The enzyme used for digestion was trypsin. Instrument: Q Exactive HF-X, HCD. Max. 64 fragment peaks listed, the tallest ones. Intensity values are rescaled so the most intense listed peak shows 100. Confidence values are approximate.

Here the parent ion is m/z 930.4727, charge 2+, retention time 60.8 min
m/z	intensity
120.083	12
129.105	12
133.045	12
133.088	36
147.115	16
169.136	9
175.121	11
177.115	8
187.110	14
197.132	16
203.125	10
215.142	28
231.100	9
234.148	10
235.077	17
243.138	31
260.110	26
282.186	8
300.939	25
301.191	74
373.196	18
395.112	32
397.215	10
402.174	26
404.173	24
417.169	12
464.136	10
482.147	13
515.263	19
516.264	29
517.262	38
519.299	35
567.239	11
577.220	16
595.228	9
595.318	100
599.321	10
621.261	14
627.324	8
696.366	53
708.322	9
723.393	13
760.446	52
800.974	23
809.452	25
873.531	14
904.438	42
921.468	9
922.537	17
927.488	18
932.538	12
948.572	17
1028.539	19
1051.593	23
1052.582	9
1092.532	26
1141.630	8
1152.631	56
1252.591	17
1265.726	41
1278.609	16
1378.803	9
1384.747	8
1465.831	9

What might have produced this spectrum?
M(+15.99)SC(+57.02)SLLTEILTPTYSK
P(correct): 99%

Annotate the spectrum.
y5 at 595.318 | y10 at 1152.631 | y6 at 696.366 | y11 at 1265.726 | b3 at 395.112 | y7 at 809.452 | y8 at 922.537 | b2 at 235.077 | b5-H2O at 577.220 | y1 at 147.115 | b4 at 482.147 | immonium C(cam) at 133.045 | y1-H2O at 129.105 | y3 at 397.215 | y2 at 234.148 | b4-H2O at 464.136 | y13 at 1465.831 | y12 at 1378.803 | prec-H2O^2 at 921.468 | b5 at 595.228 | b6 at 708.322

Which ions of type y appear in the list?
y1, y2, y3, y5, y6, y7, y8, y10, y11, y12 and y13.

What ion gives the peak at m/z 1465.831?
The m/z 1465.831 peak is y13, meaning the last 13 residues (SLLTEILTPTYSK), charge 1+.

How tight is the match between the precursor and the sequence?
The m/z calculates to 930.4601, so the error is +13.5 ppm.

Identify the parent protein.
Phage tail protein (CNY62_12185, A0A1D2L615, Brochothrix thermosphacta), residues 53 to 68 (other genes whose proteins hold it: 1).